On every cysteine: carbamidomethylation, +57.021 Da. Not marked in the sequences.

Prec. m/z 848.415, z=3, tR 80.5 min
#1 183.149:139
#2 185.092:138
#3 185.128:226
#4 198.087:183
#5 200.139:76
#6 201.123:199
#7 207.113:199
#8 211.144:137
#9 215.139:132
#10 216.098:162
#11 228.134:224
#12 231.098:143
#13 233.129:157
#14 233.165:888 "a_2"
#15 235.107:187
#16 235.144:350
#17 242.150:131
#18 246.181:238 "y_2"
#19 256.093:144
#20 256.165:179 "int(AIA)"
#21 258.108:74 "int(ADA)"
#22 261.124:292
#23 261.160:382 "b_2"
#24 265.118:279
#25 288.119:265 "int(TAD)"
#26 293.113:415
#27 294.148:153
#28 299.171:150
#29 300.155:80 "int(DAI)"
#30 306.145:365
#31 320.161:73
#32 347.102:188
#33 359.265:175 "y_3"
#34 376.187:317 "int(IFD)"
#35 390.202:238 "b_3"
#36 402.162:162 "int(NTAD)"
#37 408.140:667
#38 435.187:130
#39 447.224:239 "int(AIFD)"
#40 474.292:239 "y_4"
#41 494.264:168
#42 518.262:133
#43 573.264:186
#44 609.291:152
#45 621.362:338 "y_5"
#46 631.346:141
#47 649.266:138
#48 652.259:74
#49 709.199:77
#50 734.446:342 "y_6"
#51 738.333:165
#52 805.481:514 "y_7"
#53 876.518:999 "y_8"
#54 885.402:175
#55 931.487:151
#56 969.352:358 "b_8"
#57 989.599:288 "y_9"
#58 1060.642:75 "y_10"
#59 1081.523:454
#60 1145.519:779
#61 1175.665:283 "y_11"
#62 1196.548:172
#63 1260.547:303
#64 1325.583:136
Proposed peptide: FIEAM(diox)DDDINTADAIAAIFDIVK - 85%; else something else - 15%
PTMs: dioxidation on M5 | Calculated monoisotopic mass: 2542.2149 Da | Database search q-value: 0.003 | Protein: Cysteine--tRNA ligase (cysS, A3DH43) | Location: 354-376 | Protein's organism: Acetivibrio thermocellus | Observed mass: 2542.223 Da

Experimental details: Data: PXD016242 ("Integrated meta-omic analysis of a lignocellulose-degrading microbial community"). Sample conditions: organism: SEM1b microbial consortium (Ruminiclostridium thermocellum, Coprothermobacter proteolyticus, Methanothermobacter thermautotrophicus and others); material: cells from culture; medium: spruce cellulose medium; time: 23 h. Proteins were proteolysed with trypsin. Data were collected with HCD fragmentation on Q Exactive.